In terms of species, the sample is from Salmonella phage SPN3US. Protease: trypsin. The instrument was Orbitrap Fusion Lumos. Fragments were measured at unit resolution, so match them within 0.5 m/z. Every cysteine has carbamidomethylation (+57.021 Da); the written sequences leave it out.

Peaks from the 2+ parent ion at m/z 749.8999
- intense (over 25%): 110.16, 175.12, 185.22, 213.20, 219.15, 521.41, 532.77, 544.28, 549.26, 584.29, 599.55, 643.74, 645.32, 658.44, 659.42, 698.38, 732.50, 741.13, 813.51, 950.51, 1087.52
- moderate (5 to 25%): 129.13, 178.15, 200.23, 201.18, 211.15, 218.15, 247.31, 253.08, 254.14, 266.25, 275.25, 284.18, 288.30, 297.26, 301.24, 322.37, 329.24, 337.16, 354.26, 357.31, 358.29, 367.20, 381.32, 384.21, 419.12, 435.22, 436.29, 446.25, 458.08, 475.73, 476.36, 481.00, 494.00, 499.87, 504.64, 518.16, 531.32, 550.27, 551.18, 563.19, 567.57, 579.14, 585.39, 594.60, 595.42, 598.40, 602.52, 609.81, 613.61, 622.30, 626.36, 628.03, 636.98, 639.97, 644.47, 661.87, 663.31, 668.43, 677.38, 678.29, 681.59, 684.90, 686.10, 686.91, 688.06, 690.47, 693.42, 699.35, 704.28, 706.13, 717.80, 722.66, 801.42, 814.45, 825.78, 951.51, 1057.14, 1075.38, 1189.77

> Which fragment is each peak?
175.12 [y1], 288.30 [y2], 584.29 [y5], 698.38 [y6], 813.51 [y7], 950.51 [y8], 475.73 [y8 2+], 1087.52 [y9], 544.28 [y9 2+], 643.74 [y11 2+], 693.42 [y12 2+], 213.20 [b2], 284.18 [b3], 549.26 [b5], 801.42 [b7], 266.25 [b3-H2O], 531.32 [b5-H2O], 668.43 [b6-H2O], 185.22 [a2], 384.21 [a4], 741.13 [p-H2O 2+], 110.16 [imm. H], 550.27 [b5 isotope], 585.39 [y5 isotope], 699.35 [y6 isotope], 814.45 [y7 isotope], 951.51 [y8 isotope]

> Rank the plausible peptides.
LVAQHHDNPAQLR
Match confidence: confident, 99%
Not ruled out: none

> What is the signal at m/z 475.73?
The peak at m/z 475.73 belongs to y8 2+, i.e. the last 8 residues (HDNPAQLR), charge 2+.